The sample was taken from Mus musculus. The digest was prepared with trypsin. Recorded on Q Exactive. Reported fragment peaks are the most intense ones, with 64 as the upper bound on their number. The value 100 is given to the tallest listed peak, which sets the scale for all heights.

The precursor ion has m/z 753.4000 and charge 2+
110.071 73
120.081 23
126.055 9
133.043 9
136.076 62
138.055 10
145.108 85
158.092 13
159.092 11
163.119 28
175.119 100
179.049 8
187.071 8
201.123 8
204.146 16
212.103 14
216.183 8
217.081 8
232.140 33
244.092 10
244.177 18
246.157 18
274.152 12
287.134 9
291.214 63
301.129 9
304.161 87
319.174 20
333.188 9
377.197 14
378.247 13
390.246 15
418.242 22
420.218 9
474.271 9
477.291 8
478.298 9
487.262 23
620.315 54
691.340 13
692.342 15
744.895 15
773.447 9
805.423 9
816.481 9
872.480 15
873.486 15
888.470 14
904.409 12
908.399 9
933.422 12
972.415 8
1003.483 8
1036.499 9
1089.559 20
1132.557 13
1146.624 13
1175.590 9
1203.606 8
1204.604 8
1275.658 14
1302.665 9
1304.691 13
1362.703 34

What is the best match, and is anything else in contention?
(itraq4)-SSVSEGILAVDER [confident]

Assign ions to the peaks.
cleaved tag: 145.108
y1-NH3: 158.092
y1: 175.119
a1: 204.146
b1: 232.140
y2-NH3: 287.134
y2: 304.161
b2: 319.174
a3: 390.246
b3: 418.242
b4-H2O: 487.262
b6: 691.340
p-NH3^2+: 744.895
y8: 872.480
y8 isotope: 873.486

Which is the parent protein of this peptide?
Conserved oligomeric Golgi complex subunit 2 (Cog2, Q921L5), residues 104 to 116.

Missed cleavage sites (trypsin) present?
Missed cleavages: none.